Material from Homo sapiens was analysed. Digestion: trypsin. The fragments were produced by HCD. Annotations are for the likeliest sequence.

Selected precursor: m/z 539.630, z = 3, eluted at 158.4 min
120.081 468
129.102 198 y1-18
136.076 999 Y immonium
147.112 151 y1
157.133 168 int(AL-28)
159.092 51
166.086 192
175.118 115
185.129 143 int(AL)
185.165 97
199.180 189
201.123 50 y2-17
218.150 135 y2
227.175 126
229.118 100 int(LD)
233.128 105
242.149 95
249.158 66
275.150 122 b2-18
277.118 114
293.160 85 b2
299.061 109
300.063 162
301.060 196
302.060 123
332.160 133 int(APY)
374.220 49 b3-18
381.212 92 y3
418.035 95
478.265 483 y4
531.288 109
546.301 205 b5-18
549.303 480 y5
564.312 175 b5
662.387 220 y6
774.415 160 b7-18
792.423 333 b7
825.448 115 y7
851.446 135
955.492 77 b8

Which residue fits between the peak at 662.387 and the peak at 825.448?
The interval measures 163.061 and matches tyrosine (Y), residue mass 163.063.

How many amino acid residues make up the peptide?
The peptide is 14 residues long.

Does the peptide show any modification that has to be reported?
Yes, it carries acetylation on the N-terminus.

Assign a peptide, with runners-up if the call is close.
* (+42.01)-LHVTALDYLAPYAK - 0.99

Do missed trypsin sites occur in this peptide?
It has none.

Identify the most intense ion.
m/z: 136.076 | Ion: Y immonium | Description: the immonium ion of tyrosine